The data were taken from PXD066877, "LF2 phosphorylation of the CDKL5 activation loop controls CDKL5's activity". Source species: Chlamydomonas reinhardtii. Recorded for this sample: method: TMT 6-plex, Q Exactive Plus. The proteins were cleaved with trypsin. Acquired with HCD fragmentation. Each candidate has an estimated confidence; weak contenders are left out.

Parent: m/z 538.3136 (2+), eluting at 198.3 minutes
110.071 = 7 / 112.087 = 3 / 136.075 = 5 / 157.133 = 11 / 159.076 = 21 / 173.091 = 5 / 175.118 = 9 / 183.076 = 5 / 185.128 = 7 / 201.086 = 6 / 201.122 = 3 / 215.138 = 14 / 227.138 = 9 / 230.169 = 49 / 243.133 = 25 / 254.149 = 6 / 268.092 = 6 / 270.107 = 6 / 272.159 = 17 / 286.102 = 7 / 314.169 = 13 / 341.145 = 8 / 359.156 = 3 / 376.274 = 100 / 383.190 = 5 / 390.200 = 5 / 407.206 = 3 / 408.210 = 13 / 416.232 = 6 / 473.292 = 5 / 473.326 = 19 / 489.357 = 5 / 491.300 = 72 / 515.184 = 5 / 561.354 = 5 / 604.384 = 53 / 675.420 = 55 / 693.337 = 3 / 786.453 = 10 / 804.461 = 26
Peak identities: 376.274: y1, 491.300: y2, 675.420: y4, 604.384: y3, 230.169: tag ion, 804.461: y5, 243.133: internal-IE, 159.076: b2, 272.159: b3, 215.138: internal-IE-CO, 314.169: internal-AIE, 157.133: internal-AI-CO, 786.453: y5-H2O, 185.128: internal-AI, 201.086: internal-EA, 254.149: b3-H2O, 383.190: b4-H2O, 173.091: internal-EA-CO, 183.076: internal-EA-H2O, 473.292: y2-H2O
ID: SAIEALDK[TMT6plex]
How sure: very high, 99%
Chemical formula: C44[13C]4H83N10[15N]O16
Mass error: +0.2 ppm
Explained intensity: 80%
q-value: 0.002
Organism: Chlamydomonas reinhardtii
Measured neutral mass: 1074.613 Da